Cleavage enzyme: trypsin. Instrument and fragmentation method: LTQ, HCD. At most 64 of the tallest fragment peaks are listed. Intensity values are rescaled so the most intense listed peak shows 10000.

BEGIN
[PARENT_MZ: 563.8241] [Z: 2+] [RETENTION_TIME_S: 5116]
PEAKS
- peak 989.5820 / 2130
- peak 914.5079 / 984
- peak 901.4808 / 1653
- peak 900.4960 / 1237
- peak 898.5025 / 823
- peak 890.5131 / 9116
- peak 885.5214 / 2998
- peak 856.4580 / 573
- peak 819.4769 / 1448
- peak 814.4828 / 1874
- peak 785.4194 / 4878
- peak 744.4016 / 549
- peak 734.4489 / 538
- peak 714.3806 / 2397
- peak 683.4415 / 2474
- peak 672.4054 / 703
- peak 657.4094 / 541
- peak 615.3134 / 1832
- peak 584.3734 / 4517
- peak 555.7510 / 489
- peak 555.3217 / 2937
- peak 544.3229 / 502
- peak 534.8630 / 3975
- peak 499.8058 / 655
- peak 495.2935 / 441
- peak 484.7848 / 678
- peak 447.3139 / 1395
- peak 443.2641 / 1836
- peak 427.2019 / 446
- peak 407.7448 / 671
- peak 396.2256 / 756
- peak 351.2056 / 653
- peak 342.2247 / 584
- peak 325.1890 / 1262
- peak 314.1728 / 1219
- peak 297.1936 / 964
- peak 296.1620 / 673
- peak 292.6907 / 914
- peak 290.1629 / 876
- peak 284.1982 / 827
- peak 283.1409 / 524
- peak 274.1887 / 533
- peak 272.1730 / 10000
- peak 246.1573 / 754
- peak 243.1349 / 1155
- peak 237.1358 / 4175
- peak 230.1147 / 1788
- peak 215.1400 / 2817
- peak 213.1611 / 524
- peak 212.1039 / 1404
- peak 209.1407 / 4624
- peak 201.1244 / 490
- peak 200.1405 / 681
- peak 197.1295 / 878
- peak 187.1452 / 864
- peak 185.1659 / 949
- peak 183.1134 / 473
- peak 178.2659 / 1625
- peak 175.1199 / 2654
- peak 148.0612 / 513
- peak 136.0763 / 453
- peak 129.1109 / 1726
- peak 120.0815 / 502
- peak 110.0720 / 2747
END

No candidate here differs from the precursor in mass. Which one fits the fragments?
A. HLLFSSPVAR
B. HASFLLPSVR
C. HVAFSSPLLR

Best fit: C

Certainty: firm
Ion assignments: 110.07 is imm. H; 120.08 is imm. F; 175.12 is y1; 209.14 is a2; 237.14 is b2; 290.16 is b3-H2O; 495.29 is y9++; 672.41 is y6; 819.48 is y7; 890.51 is y8; 989.58 is y9
Looks chimeric with: GATIAVEVDPR, 2+, precursor 564.31. Ions: 230.11 is b3; 272.17 is y2; 615.31 is y5; 714.38 is y6; 785.42 is y7; 898.50 is y8